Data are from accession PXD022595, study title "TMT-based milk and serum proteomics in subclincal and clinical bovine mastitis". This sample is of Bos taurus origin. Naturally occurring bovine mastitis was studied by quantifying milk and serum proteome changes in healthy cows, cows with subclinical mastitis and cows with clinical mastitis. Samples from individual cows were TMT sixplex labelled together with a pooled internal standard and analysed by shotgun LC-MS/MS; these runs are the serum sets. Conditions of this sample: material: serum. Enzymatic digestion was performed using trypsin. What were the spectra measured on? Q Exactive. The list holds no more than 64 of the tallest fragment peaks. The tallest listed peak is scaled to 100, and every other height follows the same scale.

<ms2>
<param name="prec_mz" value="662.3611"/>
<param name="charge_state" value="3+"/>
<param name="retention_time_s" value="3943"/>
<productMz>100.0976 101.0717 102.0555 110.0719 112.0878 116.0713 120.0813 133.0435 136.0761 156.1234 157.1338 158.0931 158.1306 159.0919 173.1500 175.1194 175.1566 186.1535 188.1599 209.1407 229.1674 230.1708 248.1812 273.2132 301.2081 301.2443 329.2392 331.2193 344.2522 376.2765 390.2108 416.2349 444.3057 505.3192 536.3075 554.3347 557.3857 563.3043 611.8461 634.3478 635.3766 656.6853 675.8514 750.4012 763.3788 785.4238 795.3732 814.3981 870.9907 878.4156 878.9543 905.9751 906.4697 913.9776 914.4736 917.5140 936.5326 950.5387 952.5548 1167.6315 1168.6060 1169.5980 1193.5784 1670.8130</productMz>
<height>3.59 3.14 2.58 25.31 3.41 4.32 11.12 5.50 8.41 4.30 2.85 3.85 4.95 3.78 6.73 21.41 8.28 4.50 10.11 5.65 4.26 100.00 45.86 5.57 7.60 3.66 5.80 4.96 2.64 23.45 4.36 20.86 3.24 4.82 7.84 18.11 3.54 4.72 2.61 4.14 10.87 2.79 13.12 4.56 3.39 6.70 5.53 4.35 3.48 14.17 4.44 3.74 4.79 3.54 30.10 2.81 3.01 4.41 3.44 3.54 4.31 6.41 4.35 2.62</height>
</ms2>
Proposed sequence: (+229.16)-ADFAEDK(+229.16)DVC(+57.02)K(+229.16)
Assignment confidence: almost certain
Alternative assignments: none found
Modified residues: a TMT 6/10/11-plex tag on the N-terminus, a TMT 6/10/11-plex tag on K7, carbamidomethylation on C10 and a TMT 6/10/11-plex tag on K11; Monoisotopic mass: 1984.0544 Da; Precursor mass error: +3.6 ppm; Share of listed intensity explained: 46%; Backbone bonds with an ion: 9 of 10; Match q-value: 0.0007; Protein: Albumin (ALB, P02769); Taxon: Bos taurus; Measured neutral mass: 1984.061 Da
Identified fragments:
102.0555 → E immonium
120.0813 → F immonium
133.0435 → C(cam) immonium
230.1708 → intact tag
273.2132 → a1
301.2081 → b1
376.2765 → y1
416.2349 → b2
536.3075 → y2
554.3347 → y5++
563.3043 → b3
611.8461 → y6++
635.3766 → y3
656.6853 → p-NH3+++
675.8514 → b8++
750.4012 → y4
763.3788 → b5
785.4238 → y9++
878.4156 → b6